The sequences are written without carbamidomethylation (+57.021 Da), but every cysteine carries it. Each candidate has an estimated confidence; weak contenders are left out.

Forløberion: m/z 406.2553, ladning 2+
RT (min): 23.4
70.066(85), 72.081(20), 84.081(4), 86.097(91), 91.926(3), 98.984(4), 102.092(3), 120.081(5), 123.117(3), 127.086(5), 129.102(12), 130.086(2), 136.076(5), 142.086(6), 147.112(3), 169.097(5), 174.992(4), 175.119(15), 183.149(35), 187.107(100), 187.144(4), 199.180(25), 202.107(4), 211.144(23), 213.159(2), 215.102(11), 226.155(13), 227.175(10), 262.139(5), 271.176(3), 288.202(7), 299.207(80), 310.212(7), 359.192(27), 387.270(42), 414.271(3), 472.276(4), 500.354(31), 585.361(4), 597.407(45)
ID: DVPLVIR
Estimated probability: 95%
PTMs: none | Molecular formula: C37H66N10O10 | Intensity explained: 79% | Backbone bonds with an ion: 5 of 6 | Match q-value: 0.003 | Source protein: Succinate--CoA ligase [ADP-forming] subunit beta (sucC, O27115) | Order not fixed by the main ion series: D1-V2
Annotation:
70.066(85) immonium P, 72.081(20) immonium V, 84.081(4) unassigned, 86.097(91) immonium L/I, 91.926(3) unassigned, 98.984(4) unassigned, 102.092(3) unassigned, 120.081(5) unassigned, 123.117(3) unassigned, 127.086(5) unassigned, 129.102(12) unassigned, 130.086(2) unassigned, 136.076(5) unassigned, 142.086(6) unassigned, 147.112(3) unassigned, 169.097(5) unassigned, 174.992(4) unassigned, 175.119(15) y1, 183.149(35) internal PL-CO, 187.107(100) a2, 187.144(4) unassigned, 199.180(25) unassigned, 202.107(4) unassigned, 211.144(23) internal PL, 213.159(2) internal LV, 215.102(11) b2, 226.155(13) unassigned, 227.175(10) unassigned, 262.139(5) unassigned, 271.176(3) y2-NH3, 288.202(7) y2, 299.207(80) y5++, 310.212(7) internal VPL, 359.192(27) unassigned, 387.270(42) y3, 414.271(3) unassigned, 472.276(4) unassigned, 500.354(31) y4, 585.361(4) unassigned, 597.407(45) y5

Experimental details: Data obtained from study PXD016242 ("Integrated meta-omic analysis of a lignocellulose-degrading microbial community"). The sample: organism: SEM1b microbial consortium (Ruminiclostridium thermocellum, Coprothermobacter proteolyticus, Methanothermobacter thermautotrophicus and others); material: cells from culture; medium: spruce cellulose medium; time: 13 h. Proteolysis: trypsin. Fragmentation was carried out by HCD, with Q Exactive as the instrument.